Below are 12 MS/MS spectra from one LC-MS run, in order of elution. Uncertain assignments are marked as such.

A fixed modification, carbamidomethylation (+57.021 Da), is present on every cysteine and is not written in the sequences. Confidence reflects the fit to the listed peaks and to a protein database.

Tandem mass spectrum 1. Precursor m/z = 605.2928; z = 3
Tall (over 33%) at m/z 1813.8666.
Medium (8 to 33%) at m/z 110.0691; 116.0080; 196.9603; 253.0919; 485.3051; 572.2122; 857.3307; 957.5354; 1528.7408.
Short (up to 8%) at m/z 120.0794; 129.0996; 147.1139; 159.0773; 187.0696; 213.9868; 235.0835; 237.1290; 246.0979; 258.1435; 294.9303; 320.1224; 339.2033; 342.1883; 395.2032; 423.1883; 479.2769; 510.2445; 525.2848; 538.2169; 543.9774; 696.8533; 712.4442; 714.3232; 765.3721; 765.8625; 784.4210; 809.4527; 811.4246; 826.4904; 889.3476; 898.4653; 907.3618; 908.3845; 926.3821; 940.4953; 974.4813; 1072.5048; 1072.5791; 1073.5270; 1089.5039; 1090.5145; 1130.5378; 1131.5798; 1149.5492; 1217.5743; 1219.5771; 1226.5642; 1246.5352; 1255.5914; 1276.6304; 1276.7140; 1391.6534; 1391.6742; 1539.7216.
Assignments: immonium H 110.0691 | immonium F 120.0794 | y1 147.1139 | a2 159.0773 | b2 187.0696 | a3 258.1435 | DGF internal 320.1224 | PLQ internal 339.2033 | NAR internal 342.1883 | y8++ 479.2769 | y4 485.3051 | b5 538.2169 | y6 712.4442 | y7-NH3 809.4527 | y7 826.4904 | b8 857.3307 | y8-NH3 940.4953 | y8 957.5354 | y11 1276.6304 | y12 1391.6742 | y13 1528.7408 | b14 1539.7216 | p 1813.8666
Peptide: DAVHDGFDMNARPLQK (very high, 99%)
Calculated mass: 1812.8577 Da
Error: -0.6 ppm
Bond coverage: 10 of 15
Neutral mass: 1812.857 Da

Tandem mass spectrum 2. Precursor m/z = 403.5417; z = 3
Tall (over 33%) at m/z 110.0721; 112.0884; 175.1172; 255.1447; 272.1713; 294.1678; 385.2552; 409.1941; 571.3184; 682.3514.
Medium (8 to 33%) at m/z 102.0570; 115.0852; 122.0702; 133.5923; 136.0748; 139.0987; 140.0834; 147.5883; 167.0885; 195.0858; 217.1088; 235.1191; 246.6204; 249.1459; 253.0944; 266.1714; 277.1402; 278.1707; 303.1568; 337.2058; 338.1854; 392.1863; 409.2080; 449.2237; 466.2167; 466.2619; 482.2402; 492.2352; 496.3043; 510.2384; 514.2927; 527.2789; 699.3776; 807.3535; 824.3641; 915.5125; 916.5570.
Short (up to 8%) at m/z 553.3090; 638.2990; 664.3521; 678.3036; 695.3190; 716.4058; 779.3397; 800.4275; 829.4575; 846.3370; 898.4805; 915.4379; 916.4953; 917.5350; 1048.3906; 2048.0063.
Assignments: immonium H 110.0721 | b2++ 147.5883 | y1 175.1172 | b4-H2O++ 246.6204 | HD internal 253.0944 | y2-NH3 255.1447 | a2 266.1714 | y2 272.1713 | b2-NH3 277.1402 | b2 294.1678 | y3 385.2552 | b3 409.1941 | y8-H2O++ 449.2237 | b4-H2O 492.2352 | b4 510.2384 | y4 514.2927 | y5-H2O 553.3090 | y5 571.3184 | b5 638.2990 | b6-NH3 678.3036 | y6-NH3 682.3514 | b6 695.3190 | y6 699.3776 | y7 800.4275 | b7 824.3641 | y8 915.4379
Peptide: RHDTQGELPR (very high, 99%)
Calculated mass: 1207.6058 Da
Error: -2.1 ppm
Bond coverage: 8 of 9
Neutral mass: 1207.603 Da

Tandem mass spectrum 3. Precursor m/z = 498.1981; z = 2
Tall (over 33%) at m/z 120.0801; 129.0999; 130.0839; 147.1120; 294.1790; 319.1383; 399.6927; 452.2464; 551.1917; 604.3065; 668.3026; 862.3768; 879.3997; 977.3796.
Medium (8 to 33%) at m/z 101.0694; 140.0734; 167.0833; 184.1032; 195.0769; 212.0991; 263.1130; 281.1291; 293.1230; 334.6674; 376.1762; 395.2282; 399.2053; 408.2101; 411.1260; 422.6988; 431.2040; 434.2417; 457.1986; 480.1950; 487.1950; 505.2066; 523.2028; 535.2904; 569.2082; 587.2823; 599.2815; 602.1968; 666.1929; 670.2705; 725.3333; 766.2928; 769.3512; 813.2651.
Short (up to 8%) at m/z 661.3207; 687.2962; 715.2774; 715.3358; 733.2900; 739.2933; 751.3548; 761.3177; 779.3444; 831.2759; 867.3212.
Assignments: a1 101.0694 | immonium F 120.0801 | y1-H2O 129.0999 | y1-NH3 130.0839 | y1 147.1120 | b2-H2O 212.0991 | y2 294.1790 | y3 395.2282 | y4-H2O 434.2417 | y4 452.2464 | y5 599.2815 | y6-H3PO4 668.3026 | y7-H3PO4 769.3512 | b7-H2O 831.2759 | y7 867.3212
Peptide: QTS[+79.9663]M[+15.9949]GTFK (moderate, 80%); else QT[+79.9663]SM[+15.9949]GTFK (very low, 20%)
The fragments leave the site open.
Neutral mass: 994.382 Da

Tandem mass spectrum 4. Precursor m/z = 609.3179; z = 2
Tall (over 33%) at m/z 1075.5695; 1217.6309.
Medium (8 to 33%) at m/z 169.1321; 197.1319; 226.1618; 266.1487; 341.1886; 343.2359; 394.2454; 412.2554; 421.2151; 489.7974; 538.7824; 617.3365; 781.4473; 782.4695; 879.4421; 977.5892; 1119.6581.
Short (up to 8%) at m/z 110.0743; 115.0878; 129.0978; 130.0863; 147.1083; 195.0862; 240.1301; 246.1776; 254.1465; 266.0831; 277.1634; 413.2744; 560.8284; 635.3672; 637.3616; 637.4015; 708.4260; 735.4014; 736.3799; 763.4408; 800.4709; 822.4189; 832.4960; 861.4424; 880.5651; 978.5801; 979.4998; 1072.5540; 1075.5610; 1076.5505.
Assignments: a2 115.0878 | y1-NH3 130.0863 | b3 240.1301 | y2 246.1776 | y3 343.2359 | y4-H3PO4 412.2554 | y6-H3PO4 637.4015 | y8-H3PO4 781.4473 | y7 822.4189 | y8-H2O 861.4424 | y8 879.4421 | y10-H3PO4 977.5892 | y10 1075.5610 | p 1217.6309
Peptide: AAPVGSPKS[+79.9663]PVK (very high, 98%)
Calculated mass: 1216.6217 Da
Error: -0.4 ppm
Bond coverage: 6 of 11
Neutral mass: 1216.621 Da

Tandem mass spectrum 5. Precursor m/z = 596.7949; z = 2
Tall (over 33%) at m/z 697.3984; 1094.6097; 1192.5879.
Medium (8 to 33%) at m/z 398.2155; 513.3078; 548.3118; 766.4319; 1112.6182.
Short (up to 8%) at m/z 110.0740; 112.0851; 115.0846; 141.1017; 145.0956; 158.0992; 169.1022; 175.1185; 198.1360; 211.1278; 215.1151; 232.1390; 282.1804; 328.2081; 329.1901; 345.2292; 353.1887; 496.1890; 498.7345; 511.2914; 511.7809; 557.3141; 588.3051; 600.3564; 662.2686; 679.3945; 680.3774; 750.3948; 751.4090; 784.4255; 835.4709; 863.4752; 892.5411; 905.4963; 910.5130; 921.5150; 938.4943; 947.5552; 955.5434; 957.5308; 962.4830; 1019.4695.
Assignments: immonium R-NH3 112.0851 | a2 145.0956 | y1 175.1185 | y2-NH3 215.1151 | y2 232.1390 | PAL internal 282.1804 | b3 329.1901 | y3 345.2292 | b4-H3PO4 398.2155 | b4 496.1890 | y5 513.3078 | y6 600.3564 | b6-H2O 662.2686 | y7-H2O 679.3945 | y7-NH3 680.3774 | y7 697.3984 | b8-H3PO4 750.3948 | y8-H3PO4 766.4319 | b9-H3PO4 863.4752
Peptide: TARS[+79.9663]PSPALGR (high, 95%)
Calculated mass: 1191.5761 Da
Error: -0.7 ppm
Bond coverage: 7 of 10
Neutral mass: 1191.575 Da

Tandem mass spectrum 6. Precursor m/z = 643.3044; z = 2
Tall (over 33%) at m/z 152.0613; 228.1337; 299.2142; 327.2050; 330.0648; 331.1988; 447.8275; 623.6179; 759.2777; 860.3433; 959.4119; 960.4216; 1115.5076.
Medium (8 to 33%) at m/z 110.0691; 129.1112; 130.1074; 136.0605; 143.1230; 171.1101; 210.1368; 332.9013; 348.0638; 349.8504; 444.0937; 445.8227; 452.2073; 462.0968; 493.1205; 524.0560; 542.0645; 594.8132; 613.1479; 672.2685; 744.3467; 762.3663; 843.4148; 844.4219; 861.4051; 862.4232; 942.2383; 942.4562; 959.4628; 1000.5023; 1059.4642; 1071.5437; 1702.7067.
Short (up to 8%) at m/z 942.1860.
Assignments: b2 171.1101 | b3 228.1337 | b4 327.2050 | y3 331.1988 | y6 672.2685 | y7 759.2777 | y8-H3PO4 762.3663 | y8 860.3433 | y9 959.4119 | y11 1115.5076
Peptide: VAGVVTSSSS[+79.9663]PSK (low, 60%); else VAGVVTSS[+79.9663]SSPSK (very low, 20%); else VAGVVTSSS[+79.9663]SPSK (very low, 10%)
The fragments leave the site open.
Neutral mass: 1284.594 Da

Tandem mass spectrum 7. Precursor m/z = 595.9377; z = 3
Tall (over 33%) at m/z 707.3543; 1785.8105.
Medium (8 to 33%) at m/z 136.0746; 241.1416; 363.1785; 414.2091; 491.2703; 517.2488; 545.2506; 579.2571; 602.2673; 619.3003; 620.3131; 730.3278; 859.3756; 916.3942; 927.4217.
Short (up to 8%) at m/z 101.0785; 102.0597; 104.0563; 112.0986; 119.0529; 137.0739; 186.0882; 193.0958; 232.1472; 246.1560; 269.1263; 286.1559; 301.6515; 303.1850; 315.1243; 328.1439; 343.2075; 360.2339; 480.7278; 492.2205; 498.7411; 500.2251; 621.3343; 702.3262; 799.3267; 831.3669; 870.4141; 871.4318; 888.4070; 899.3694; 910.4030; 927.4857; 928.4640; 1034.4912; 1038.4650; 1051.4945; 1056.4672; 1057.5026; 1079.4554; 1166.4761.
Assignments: immonium Y 136.0746 | GQ internal 186.0882 | b2-NH3 269.1263 | b2 286.1559 | y3-NH3 343.2075 | y3 360.2339 | b3 414.2091 | y4 491.2703 | b4 545.2506 | b5 602.2673 | y5 620.3131 | y6 707.3543 | b6 730.3278 | b7 859.3756 | y7 870.4141 | b8-NH3 899.3694 | y8-NH3 910.4030 | b8 916.3942 | y8 927.4217 | y9-H2O 1038.4650 | y9 1056.4672 | b9 1079.4554 | b10 1166.4761
Peptide: REQMGQEGYSEMGRK (very high, 99%)
Calculated mass: 1784.7934 Da
Error: -1.2 ppm
Bond coverage: 11 of 14
Neutral mass: 1784.791 Da

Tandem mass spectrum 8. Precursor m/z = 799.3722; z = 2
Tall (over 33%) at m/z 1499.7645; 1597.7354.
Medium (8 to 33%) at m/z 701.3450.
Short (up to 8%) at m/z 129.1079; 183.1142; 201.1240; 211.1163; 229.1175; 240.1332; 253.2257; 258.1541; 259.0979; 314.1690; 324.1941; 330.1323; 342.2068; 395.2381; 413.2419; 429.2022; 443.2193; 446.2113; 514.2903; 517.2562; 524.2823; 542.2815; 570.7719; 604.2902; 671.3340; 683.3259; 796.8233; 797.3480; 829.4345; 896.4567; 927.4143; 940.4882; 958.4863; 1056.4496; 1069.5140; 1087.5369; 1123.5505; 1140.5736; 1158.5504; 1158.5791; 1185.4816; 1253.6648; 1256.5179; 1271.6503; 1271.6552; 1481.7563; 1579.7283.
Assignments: a2 201.1240 | b2 229.1175 | IAE internal 314.1690 | b3-H2O 324.1941 | b3 342.2068 | b4 413.2419 | y5-H3PO4 517.2562 | b5 542.2815 | y6-H3PO4 604.2902 | b6 671.3340 | y7-H3PO4 701.3450 | y8-H3PO4 829.4345 | b8 896.4567 | y8 927.4143 | y9-H3PO4 958.4863 | y9 1056.4496 | y10-H3PO4 1087.5369 | b11-H3PO4 1123.5505 | y11-H3PO4 1158.5504 | y10 1185.4816 | y11 1256.5179 | y12-H3PO4 1271.6503 | p 1597.7354
Peptide: EVIAEEKPSAS[+79.9663]TEK (low, 60%); else EVIAEEKPS[+79.9663]ASTEK (very low, 20%); else EVIAEEKPSAST[+79.9663]EK (very low, 20%)
The fragments leave the site open.
Neutral mass: 1596.730 Da

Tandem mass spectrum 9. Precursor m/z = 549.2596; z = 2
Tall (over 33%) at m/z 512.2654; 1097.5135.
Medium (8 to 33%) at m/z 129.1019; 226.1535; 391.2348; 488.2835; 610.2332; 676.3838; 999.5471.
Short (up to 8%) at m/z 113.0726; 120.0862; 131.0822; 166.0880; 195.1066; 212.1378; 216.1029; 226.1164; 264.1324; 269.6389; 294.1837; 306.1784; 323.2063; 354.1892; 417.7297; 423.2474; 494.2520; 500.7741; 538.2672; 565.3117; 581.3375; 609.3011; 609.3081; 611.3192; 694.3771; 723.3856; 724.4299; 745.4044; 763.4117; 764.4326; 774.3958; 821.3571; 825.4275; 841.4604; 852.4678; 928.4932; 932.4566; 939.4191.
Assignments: a2 131.0822 | y1 166.0880 | y2 294.1837 | PPK internal 323.2063 | y3 391.2348 | b9-H3PO4++ 417.7297 | y4 488.2835 | b6-H3PO4 512.2654 | b7-H3PO4 609.3081 | b6 610.2332 | y8-H3PO4 841.4604 | y9-H3PO4 928.4932 | p 1097.5135
Peptide: ASGARS[+79.9663]PPKF (high, 90%); else AS[+79.9663]GARSPPKF (very low, 10%)
The fragments leave the site open.
Calculated mass: 1096.5067 Da
Error: -1.8 ppm
Bond coverage: 4 of 9
Neutral mass: 1096.505 Da

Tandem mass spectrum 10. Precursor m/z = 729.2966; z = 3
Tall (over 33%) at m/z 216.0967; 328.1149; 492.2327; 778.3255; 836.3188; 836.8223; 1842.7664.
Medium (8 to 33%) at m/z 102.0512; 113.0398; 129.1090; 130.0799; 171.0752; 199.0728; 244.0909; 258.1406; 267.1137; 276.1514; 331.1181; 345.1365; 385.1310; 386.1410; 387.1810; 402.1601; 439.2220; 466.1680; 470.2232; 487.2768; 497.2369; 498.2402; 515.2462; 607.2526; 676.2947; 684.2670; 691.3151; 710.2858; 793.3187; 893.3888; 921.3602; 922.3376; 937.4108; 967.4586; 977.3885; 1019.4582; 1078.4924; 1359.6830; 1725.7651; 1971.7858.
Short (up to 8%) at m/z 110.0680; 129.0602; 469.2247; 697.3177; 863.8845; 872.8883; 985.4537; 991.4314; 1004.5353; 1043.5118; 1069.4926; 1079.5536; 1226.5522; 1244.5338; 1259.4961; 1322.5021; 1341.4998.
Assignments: immonium H 110.0680 | b2-NH3 199.0728 | b2 216.0967 | GAD internal 244.0909 | y2-H2O 258.1406 | y2 276.1514 | b3-NH3 328.1149 | b3 345.1365 | b4-NH3 385.1310 | y3-H2O 387.1810 | b4 402.1601 | y4 492.2327 | b5-H2O 497.2369 | b5 515.2462 | y5 607.2526 | y15++ 836.3188 | y17++ 921.3602 | y18-NH3++ 977.3885 | y9-H3PO4 1019.4582 | y11 1341.4998
Peptide: TNEGLSGADSHEIT[+79.9663]SDSEEK (low, 60%); else TNEGLSGADSHEITS[+79.9663]DSEEK (very low, 25%)
The fragments leave the site open.
Neutral mass: 2184.868 Da

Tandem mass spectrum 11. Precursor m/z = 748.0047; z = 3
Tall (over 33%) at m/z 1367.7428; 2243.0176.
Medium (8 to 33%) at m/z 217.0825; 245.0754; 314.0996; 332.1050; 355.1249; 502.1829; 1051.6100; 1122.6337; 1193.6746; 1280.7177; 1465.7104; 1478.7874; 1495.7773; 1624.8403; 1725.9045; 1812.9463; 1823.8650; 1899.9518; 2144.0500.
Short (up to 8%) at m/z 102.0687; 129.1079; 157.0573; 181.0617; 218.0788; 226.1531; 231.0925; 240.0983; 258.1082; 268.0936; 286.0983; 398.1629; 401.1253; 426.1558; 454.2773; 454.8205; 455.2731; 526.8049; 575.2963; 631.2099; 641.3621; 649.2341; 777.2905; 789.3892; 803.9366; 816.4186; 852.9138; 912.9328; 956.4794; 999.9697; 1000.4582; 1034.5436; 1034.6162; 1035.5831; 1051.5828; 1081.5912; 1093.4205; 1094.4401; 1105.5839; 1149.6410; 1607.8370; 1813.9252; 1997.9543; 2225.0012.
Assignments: a2 217.0825 | EQ-H2O internal 240.0983 | b2 245.0754 | EQ internal 258.1082 | b3-H2O 314.0996 | b3 332.1050 | b4-H2O 401.1253 | y4-H3PO4 454.2773 | b5-H2O 502.1829 | y10++ 575.2963 | b6-H2O 631.2099 | b6 649.2341 | b7 777.2905 | y16-H2O++ 852.9138 | y10-H3PO4 1051.6100 | b11 1093.4205 | y11-H3PO4 1122.6337 | y12-H3PO4 1193.6746 | y13-H3PO4 1280.7177 | y14-H3PO4 1367.7428 | y14 1465.7104 | y15-H3PO4 1495.7773 | y16-H3PO4 1624.8403 | y17-H3PO4 1725.9045 | y18-H3PO4 1812.9463 | y17 1823.8650 | y19-H3PO4 1899.9518 | y19 1997.9543
Peptide: DESSTEQSSAAPTGSVRPLS[+79.9663]R (high, 90%); else DESSTEQSSAAPTGS[+79.9663]VRPLSR (very low, 5%)
The fragments leave the site open.
Calculated mass: 2240.9910 Da
Error: +0.5 ppm
Bond coverage: 6 of 20
Neutral mass: 2240.992 Da

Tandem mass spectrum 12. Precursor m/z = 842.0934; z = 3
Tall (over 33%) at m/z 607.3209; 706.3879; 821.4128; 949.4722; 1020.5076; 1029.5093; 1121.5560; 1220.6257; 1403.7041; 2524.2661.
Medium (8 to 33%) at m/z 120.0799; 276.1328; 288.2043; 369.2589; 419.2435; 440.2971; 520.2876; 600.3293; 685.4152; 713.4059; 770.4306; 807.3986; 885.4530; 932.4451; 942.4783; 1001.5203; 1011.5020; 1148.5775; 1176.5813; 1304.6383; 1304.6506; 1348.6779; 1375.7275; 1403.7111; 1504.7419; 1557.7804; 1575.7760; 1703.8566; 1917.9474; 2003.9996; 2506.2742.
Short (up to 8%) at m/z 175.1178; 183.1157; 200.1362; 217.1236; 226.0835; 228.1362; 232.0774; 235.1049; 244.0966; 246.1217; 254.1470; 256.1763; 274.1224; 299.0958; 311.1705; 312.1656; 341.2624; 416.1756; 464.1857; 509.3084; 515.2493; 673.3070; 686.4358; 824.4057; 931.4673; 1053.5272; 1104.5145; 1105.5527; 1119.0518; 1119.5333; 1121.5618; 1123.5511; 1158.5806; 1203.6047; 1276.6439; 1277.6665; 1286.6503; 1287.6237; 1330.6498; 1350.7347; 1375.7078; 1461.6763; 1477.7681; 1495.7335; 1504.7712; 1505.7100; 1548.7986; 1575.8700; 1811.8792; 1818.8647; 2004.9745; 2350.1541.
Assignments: b2-NH3++ 120.0799 | y1 175.1178 | SF internal 235.1049 | b2 256.1763 | CI internal 274.1224 | FQ internal 276.1328 | y2 288.2043 | a3 341.2624 | b3 369.2589 | TAQD internal 416.1756 | y3 419.2435 | b4 440.2971 | y4 520.2876 | b5 600.3293 | y5 607.3209 | a6 685.4152 | y6 706.3879 | b6 713.4059 | b7 770.4306 | y7 821.4128 | b8 885.4530 | y8-H2O 931.4673 | y8-NH3 932.4451 | b9 942.4783 | y8 949.4722 | a10 1001.5203 | b10-H2O 1011.5020 | y9 1020.5076 | b10 1029.5093 | b20++ 1053.5272 | y10-NH3 1104.5145 | b21++ 1119.0518 | y10 1121.5618 | a11 1148.5775 | b11-H2O 1158.5806 | b11 1176.5813 | y11-NH3 1203.6047 | y11 1220.6257 | a12 1276.6439 | b12-H2O 1286.6503 | b12-NH3 1287.6237 | b12 1304.6383 | y12 1348.6779 | a13 1375.7078 | b13 1403.7111 | y13-H2O 1477.7681 | y13 1495.7335 | b14 1504.7712 | b15-H2O 1557.7804 | b15 1575.7760 | b16 1703.8566 | y17 1811.8792 | b17 1818.8647 | b18 1917.9474 | b19 2004.9745 | b22 2350.1541 | p 2524.2661
Peptide: RVIACIGDGSFQVTAQDVSTMLR (high, 85%); else RVIACIGDGSFQVTAQDVSTMIR (very low, 10%)
Leucine and isoleucine cannot be told apart here.
Calculated mass: 2523.2574 Da
Error: +0.4 ppm
Bond coverage: 21 of 22
Neutral mass: 2523.258 Da

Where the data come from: The sample: organism: Hordeum vulgare; material: seed embryo; extract: phosphopeptide enrichment (HAMMOC). Peptides were produced with trypsin as the protease. The mass spectrometer was TripleTOF 5600.